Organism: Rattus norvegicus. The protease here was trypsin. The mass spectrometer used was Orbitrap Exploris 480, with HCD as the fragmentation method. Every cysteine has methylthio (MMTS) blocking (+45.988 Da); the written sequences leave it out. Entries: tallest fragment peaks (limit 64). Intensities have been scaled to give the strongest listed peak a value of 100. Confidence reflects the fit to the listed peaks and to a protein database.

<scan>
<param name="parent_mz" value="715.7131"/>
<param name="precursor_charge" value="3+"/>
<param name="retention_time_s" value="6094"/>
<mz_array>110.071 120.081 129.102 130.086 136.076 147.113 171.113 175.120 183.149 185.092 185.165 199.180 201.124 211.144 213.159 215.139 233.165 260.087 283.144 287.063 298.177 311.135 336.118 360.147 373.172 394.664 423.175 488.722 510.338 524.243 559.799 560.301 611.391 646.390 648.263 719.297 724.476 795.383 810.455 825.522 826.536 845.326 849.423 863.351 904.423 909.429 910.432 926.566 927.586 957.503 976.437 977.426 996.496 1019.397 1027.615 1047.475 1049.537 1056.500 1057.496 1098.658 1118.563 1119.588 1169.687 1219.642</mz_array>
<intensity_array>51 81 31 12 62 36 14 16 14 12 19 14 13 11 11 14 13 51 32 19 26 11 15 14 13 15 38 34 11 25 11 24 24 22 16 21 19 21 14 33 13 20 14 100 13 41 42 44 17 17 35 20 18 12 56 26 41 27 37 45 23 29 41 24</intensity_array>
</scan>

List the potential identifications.
HCLTFASGLAATTTITHLLK
Chance of being right: 0.99

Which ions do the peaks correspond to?
y_1: 147.113
y_4: 510.338
y_5: 611.391
y_6: 724.476
y_7: 825.522
y_8: 926.566
y_9: 1027.615
y_10: 1098.658
y_11: 1169.687
b_2: 287.063
b_5: 648.263
b_6: 719.297
b_8: 863.351
b_9: 976.437
b_9++: 488.722
b_10: 1047.475
b_10++: 524.243
y_1-H2O: 129.102
y_1-NH3: 130.086
b_7-H2O++: 394.664
b_8-H2O++: 423.175
internal GL: 171.113
internal LT: 215.139
imm H: 110.071
imm F: 120.081
Likely co-fragmented peptide: SGDLFNCGSLTIR/2 at m/z 714.84, with y_1 175.120, b_3 260.087, b_4 373.172, y_6 646.390, y_7 795.383, y_8 909.429, y_9 1056.500